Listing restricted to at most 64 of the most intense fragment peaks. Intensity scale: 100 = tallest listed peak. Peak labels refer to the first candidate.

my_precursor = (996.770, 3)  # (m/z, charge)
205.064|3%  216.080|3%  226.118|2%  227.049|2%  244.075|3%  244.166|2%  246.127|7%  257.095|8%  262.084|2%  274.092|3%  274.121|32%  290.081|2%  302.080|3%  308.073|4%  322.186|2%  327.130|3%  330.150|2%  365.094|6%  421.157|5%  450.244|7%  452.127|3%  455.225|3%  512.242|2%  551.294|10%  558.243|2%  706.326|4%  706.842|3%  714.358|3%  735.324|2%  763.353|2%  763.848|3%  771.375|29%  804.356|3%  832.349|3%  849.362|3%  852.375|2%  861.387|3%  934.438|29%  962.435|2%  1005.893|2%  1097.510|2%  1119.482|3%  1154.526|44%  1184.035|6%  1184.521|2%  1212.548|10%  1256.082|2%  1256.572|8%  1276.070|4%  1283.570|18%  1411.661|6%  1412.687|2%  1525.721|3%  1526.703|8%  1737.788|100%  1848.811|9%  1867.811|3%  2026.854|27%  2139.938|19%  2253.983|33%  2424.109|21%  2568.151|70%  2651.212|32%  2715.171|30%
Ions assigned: 322.19 = y(2) +FR, 450.24 = y(4) +GA, 551.29 = y(5) +T, 714.36 = y(6) +Y, 771.38 = y(7) +G, 934.44 = y(8) +Y, 1097.51 = y(9) +Y, 1154.53 = y(10) +G, 1283.57 = y(11) +E, 1411.66 = y(12) +K, 706.33 = y(12)²⁺, 1526.70 = y(13) +N[+0.9840], 763.85 = y(13)²⁺, 1737.79 = y(15) +PN, 2026.85 = y(17) +C[+57.0215]E, 2139.94 = y(18) +L, 2253.98 = y(19) +N, 1184.04 = y(20)²⁺ +L, 2424.11 = y(21) +G, 1212.55 = y(21)²⁺, 1256.08 = y(22)²⁺ +S, 2568.15 = y(23) +G, 2715.17 = y(24) +M[+15.9949], 274.12 = b(2) +LC[+57.0215], 421.16 = b(3) +M[+15.9949], 735.32 = b(7), 849.36 = b(8) +N, 962.44 = b(9) +L, 1848.81 = y(16)-H2O, 1276.07 = y(23)-NH3²⁺, 246.13 = a(2), 205.06 = int M[+15.9949]G, 262.08 = int C[+57.0215]E-CO, 290.08 = int C[+57.0215]E, 308.07 = int C[+57.0215]M[+15.9949], 327.13 = int PNN[+0.9840], 365.09 = int C[+57.0215]M[+15.9949]G, 452.13 = int C[+57.0215]M[+15.9949]GS, 455.23 = int PNN[+0.9840]K
Rank 1: LC[+57.0215]M[+15.9949]GSGLNLC[+57.0215]EPNN[+0.9840]KEGYYGYTGAFR (70%); or LC[+57.0215]M[+15.9949]GSGLNLC[+57.0215]EPN[+0.9840]NKEGYYGYTGAFR (30%)
These differ only in where the modification sits.
Species: Homo sapiens

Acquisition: Sample from Homo sapiens. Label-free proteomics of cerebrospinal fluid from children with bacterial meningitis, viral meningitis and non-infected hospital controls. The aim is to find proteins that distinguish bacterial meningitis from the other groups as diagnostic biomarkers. Sample details: material: cerebrospinal fluid. Protein digestion was performed with trypsin. The experiment used Q Exactive as its mass spectrometer. Multiply charged fragments may be listed at their singly charged m/z, since the data were charge-deconvoluted.